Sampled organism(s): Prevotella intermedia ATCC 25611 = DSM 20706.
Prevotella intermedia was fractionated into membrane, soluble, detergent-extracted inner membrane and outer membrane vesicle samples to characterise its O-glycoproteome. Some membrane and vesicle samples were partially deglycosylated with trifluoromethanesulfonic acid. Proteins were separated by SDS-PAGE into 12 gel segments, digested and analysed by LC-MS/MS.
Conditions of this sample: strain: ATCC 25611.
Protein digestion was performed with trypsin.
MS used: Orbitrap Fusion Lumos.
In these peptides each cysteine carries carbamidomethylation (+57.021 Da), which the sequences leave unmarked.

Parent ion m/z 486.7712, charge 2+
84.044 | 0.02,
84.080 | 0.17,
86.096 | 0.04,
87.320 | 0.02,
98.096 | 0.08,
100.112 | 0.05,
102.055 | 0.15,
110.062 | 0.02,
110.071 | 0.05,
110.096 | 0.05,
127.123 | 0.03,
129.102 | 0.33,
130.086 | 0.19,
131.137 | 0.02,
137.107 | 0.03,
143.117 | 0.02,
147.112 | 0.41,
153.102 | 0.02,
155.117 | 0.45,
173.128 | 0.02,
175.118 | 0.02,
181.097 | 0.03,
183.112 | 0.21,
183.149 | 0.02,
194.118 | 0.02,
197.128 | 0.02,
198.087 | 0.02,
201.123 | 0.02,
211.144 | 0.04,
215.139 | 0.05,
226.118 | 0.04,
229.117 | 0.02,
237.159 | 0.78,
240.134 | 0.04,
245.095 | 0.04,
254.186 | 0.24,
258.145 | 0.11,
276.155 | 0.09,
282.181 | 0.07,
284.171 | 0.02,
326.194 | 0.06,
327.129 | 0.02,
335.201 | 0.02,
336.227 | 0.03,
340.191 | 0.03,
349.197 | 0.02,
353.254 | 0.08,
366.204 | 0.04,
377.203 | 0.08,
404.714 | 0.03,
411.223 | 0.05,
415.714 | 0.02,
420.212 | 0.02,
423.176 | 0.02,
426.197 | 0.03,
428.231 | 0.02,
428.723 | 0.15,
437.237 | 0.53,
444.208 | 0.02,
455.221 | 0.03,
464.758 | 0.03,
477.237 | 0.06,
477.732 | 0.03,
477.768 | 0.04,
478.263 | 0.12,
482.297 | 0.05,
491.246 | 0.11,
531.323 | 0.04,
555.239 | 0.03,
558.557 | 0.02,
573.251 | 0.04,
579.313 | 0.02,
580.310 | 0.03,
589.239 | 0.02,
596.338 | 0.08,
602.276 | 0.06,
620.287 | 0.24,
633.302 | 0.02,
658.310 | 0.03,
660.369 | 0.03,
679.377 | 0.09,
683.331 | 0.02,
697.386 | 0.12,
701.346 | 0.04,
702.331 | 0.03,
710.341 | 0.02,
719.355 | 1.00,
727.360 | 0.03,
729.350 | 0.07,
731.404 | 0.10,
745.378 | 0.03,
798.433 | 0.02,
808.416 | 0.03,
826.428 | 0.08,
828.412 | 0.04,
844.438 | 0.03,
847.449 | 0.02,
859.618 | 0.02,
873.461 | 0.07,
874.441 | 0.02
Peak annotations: 147.112: y1, 276.155: y2, 377.203: y3, 491.246: y4, 620.287: y5, 719.355: y6, 847.449: y7, 254.186: b2, 353.254: b3, 482.297: b4, 596.338: b5, 697.386: b6, 349.197: b6^2, 826.428: b7, 129.102: y1-H2O, 130.086: y1-NH3, 258.145: y2-H2O, 602.276: y5-H2O, 701.346: y6-H2O, 702.331: y6-NH3, 415.714: y7-NH3^2, 237.159: b2-NH3, 336.227: b3-NH3, 579.313: b5-NH3, 679.377: b6-H2O, 340.191: b6-H2O^2, 808.416: b7-H2O, 404.714: b7-H2O^2, 98.096: a1, 798.433: a7, 477.768: precursor-H2O^2, 201.123: int(VE-CO), 229.117: int(VE), 444.208: int(VENT), 84.044: imm E-H2O, 84.080: imm K-NH3, 102.055: imm E
Sequence: [Delta:H(2)C(2)]-VKVENTEK
Match confidence: 85%
Mods: an acetaldehyde adduct on the N-terminus
Theoretical neutral mass: 971.5288 Da
Precursor mass error: -0.9 ppm
Matched intensity: 59%
Cleavages seen: 7 of 7
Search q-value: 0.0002
Source protein: SusC/RagA family protein (CUB97_06180, A0A2M8M9J5)